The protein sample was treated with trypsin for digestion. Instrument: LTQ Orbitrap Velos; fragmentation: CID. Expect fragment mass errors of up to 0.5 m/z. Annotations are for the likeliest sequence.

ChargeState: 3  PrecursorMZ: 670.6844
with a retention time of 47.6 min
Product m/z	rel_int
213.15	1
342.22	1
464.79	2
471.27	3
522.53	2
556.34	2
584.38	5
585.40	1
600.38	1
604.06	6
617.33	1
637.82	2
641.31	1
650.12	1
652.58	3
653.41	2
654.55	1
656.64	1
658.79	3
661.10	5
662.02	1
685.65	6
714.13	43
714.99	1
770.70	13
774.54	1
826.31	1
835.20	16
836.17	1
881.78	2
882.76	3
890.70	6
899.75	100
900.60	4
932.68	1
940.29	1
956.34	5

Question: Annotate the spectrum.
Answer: {"y11++": 604.06, "y12++ +Y": 685.65, "y13++ +G": 714.13, "y14++ +I": 770.70, "y15++ +E": 835.20, "y16++ +E": 899.75, "y17++ +I": 956.34, "b4": 471.27, "b5 +I": 584.38, "y16-H2O++": 890.70, "a5": 556.34, "b5 isotope": 585.40}

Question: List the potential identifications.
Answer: VIEEIGYYDPSKTPASLK, 99%

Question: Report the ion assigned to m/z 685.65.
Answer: The signal at m/z 685.65 corresponds to y12++, namely the last 12 residues (YYDPSKTPASLK), charge 2+.